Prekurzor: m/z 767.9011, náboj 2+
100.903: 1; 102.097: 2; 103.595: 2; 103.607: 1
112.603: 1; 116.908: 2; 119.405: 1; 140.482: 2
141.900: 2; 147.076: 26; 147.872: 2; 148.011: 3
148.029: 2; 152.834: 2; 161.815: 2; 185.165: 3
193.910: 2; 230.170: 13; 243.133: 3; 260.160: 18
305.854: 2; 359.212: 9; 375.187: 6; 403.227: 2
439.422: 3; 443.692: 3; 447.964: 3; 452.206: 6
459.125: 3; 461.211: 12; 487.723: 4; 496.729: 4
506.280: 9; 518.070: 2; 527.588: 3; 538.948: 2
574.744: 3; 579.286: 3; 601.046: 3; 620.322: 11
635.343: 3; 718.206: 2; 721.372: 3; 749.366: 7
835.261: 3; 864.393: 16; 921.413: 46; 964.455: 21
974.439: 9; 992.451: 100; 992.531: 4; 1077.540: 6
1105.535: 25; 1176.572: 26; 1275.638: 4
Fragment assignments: 992.451 -> b7 | 921.413 -> b6 | 147.076 -> y1 | 1176.572 -> b9 | 1105.535 -> b8 | 964.455 -> a7 | 260.160 -> y2 | 864.393 -> b5 | 230.170 -> tag ion | 620.322 -> b3 | 506.280 -> b2 | 359.212 -> b1 | 974.439 -> b7-H2O | 749.366 -> b4 | 1077.540 -> a8 | 1275.638 -> b10 | 721.372 -> a4 | 243.133 -> y2-NH3
Putative IDs: {"[+229.1629]-EFNEDGALAVLQ": "99%"}
Modifications: a TMT 6/10/11-plex tag on the N-terminus | Error: -0.1 ppm | Intensity explained: 77% | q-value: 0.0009 | Protein match: Heterogeneous nuclear ribonucleoprotein Q (Syncrip, Q7TMK9) | Species: Mus musculus | Order not shown by the fragments: none

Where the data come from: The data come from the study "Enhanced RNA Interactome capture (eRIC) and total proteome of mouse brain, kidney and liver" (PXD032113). Organism of origin: Mus musculus. The sample: strain: C57BL/6J; genotype: wild type. Peptides were produced with trypsin as the protease. The mass spectrometer used for acquisition was Orbitrap Fusion Lumos.